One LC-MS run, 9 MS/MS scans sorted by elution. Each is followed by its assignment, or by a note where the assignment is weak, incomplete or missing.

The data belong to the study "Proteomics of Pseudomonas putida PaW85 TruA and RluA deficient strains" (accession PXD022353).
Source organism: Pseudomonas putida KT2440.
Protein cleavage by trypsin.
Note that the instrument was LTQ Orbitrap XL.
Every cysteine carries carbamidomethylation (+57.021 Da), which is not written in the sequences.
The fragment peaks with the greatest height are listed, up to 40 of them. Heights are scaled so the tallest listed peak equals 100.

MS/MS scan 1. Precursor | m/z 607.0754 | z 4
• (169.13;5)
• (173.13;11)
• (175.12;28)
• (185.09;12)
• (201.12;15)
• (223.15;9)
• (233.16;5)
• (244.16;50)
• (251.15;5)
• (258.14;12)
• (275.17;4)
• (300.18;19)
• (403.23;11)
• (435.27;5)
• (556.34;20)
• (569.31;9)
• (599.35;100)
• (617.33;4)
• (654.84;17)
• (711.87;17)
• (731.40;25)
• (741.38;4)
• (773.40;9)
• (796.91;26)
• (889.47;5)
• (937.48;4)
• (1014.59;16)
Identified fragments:
y2 275.17
y8 937.48
y12^2 654.84
y13^2 711.87
y15^2 796.91
b6 556.34
b9 889.47
y2-17 258.14
y7-17^2 403.23
Matches: {"GTKVAVFEGLNAGDKDFSSIIQK with an M+1 precursor": "good"}
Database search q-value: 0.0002

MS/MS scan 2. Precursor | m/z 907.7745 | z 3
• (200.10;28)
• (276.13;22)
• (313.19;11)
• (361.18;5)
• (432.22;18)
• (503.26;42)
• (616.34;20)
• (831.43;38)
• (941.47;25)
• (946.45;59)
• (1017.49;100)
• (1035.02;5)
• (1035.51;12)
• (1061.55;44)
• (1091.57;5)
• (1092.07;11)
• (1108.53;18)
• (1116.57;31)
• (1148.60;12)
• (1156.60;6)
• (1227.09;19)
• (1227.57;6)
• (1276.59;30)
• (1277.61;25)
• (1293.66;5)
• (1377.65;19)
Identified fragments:
y3 361.18
y4 432.22
y5 503.26
y6 616.34
y8 831.43
y9 946.45
y10 1017.49
y11 1116.57
y12 1276.59
y13 1377.65
b2 276.13
b10 1156.60
y23-18^2 1277.61
int(AAG) 200.10
int(QIA) 313.19
Matches: {"FQKPILGNEEWTCVADSQIAAGER with an M+2 precursor": "good"}
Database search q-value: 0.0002

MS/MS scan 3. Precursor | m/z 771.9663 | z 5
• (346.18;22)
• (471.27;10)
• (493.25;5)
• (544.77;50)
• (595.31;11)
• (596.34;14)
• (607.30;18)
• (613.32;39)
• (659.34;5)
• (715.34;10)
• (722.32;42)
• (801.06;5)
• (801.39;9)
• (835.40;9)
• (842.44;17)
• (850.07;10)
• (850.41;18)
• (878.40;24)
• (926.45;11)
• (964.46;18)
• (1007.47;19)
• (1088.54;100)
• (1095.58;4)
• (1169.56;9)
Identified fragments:
y3 346.18
y4 493.25
y5 607.30
y6 722.32
y7 835.40
y8 964.46
b11 1169.56
b22^3 801.06
b23^3 850.07
b27^3 1007.47
b22^3 13C 801.39
b23^3 13C 850.41
Matches: {"SRPQQASNNSVPKPPADRDPEEFLDDELDNFGNR with an M+1 precursor": "good"}
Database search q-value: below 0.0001

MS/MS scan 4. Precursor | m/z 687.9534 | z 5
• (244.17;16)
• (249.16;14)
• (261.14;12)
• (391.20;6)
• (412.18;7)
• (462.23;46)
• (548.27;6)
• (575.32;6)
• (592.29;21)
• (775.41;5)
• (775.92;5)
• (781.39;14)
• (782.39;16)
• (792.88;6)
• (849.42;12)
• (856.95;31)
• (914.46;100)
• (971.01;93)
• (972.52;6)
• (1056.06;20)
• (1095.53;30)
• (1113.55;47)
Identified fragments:
y2 244.17
y14^2 856.95
y15^2 914.46
y16^2 971.01
y18^2 1056.06
b3 391.20
b4 462.23
b5 575.32
b7-17 849.42
a2 249.16
Matches: {"LYNAIQYGIDGN[Deamidated]GLIDYDEVERLAVEHKPK with an M+2 precursor": "fair", "LYNAIQYGIDGNGLIDYDEVERLAVEHKPK with an M+3 precursor": "speculative"}
Either deamidation, or the instrument picked a heavier isotope.

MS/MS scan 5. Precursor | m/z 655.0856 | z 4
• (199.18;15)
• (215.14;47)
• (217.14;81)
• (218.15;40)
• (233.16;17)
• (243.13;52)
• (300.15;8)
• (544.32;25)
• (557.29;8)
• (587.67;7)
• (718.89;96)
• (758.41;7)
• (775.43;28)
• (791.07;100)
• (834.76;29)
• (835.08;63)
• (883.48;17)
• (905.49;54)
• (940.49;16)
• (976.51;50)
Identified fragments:
y5 544.32
y7 758.41
y8 905.49
y9 976.51
y10^2 557.29
y22^3 791.07
y23^3 834.76
a2 217.14
Matches: {"LMGANREQMLSALSHAFVDGQALR with an M+2 precursor": "good"}
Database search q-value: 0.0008

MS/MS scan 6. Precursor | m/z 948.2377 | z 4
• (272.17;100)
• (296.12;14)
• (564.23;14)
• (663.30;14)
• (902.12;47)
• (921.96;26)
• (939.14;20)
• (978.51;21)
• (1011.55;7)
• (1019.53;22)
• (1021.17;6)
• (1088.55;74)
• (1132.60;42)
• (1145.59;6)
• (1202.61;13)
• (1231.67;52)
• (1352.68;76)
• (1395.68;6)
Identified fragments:
y15^2 921.96
y16^2 978.51
y18^2 1088.55
y23^2 1352.68
y23^3 902.12
Matches: {"ADSTLQVLQQPGFNLGYIAYNTQHPPFDRLEVR with an M+2 precursor": "tentative"}

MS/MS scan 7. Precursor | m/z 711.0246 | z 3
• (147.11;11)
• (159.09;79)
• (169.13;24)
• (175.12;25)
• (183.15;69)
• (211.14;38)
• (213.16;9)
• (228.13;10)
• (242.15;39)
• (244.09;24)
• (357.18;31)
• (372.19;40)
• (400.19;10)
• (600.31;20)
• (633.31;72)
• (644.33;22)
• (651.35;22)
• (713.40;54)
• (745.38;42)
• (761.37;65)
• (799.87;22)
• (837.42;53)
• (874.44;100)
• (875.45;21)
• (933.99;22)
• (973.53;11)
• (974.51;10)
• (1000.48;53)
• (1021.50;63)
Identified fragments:
y1 175.12
y6 633.31
y7 761.37
y9 973.53
y11^2 644.33
b2 244.09
b3 357.18
y7-18^2 372.19
Imm-W 159.09
Matches: {"NELLENEWQVLQGSWAGR with an M+2 precursor": "good"}
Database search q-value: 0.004

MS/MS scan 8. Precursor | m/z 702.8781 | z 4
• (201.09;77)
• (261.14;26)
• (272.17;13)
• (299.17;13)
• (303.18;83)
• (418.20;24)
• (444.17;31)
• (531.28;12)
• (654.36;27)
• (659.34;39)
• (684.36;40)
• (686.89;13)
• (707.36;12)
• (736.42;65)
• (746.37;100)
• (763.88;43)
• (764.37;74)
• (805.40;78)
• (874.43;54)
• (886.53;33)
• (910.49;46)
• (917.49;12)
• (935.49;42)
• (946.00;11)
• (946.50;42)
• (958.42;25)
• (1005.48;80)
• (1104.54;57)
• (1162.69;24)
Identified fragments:
y2 303.18
y3 418.20
y4 531.28
y5 659.34
y6 746.37
y7 874.43
y8 1005.48
y9 1104.54
b3 299.17
b11 1162.69
int(VDND) 444.17
Matches: {"AVQPLDRVVAIVDNDVVMQSQLDQR": "tentative", "AVQPIDRVVAIVDNDVVMQSQLDQR": "tentative"}
The sequence fits with Ile and with Leu.

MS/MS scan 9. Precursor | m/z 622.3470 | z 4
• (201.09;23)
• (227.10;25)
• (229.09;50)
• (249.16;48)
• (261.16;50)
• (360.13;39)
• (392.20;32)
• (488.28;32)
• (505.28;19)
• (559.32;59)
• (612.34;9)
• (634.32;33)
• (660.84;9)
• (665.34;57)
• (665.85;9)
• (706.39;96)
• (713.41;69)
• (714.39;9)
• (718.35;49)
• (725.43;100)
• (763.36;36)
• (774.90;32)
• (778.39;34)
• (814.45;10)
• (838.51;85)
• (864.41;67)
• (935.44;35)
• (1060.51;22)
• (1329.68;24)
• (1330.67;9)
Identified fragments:
y6 713.41
y7 814.45
y9 1060.51
y11^2 660.84
y12^2 718.35
y13^2 774.90
b6 612.34
b7 725.43
b8 838.51
Matches: {"LRDIGGLIVIDFIDMTPAKNQR with an M+1 precursor": "good"}
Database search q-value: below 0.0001